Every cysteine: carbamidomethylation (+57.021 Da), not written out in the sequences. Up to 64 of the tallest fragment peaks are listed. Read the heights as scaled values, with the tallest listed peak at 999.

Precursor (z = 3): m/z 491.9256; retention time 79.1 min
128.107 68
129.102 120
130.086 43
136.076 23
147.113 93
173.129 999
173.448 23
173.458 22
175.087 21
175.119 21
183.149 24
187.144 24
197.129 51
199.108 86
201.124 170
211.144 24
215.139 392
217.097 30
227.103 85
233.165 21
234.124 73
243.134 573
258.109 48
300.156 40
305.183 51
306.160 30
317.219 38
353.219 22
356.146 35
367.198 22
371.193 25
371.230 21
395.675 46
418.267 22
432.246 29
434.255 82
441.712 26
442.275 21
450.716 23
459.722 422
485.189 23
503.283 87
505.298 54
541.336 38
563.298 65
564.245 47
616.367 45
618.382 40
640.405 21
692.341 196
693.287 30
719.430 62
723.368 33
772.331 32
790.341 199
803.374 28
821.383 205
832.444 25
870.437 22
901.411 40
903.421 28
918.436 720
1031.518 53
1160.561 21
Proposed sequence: SILEIPEEEMRK
Confidence in the match: high, 99%
Runners-up: none
Mods: none | Formula: C63H108N16O22S | Share of listed intensity explained: 75% | Backbone bonds with an ion: 9 of 11 | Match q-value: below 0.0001 | Protein: ABC transporter, ATP-binding protein (oppD2, D5RBV0) | Protein positions: 78-89 | Order taken from the database: S1-I2, M10-R11
Ion assignments:
y1-H2O 129.10
y1-NH3 130.09
y1 147.11
a2 173.13
int. IP-CO 183.15
int. PE-CO 199.11
b2 201.12
int. IP 211.14
int. LE-CO 215.14
int. PE 227.10
int. LE 243.13
int. PEE 356.15
y3 434.26
y7-H2O²⁺ 450.72
y7²⁺ 459.72
int. PEEE 485.19
y4 563.30
y5 692.34
int. PEEEMR 772.33
y6-H2O 803.37
y6 821.38
y7-NH3 901.41
y7 918.44
y8 1031.52
y9 1160.56

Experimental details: Organism: Fusobacterium nucleatum subsp. nucleatum ATCC 23726. Recorded for this sample: strain: ATCC 23726; material: cells; genome: NZ_CP028109.1. Digest: trypsin. Fragmentation by HCD; spectra measured on Orbitrap Fusion.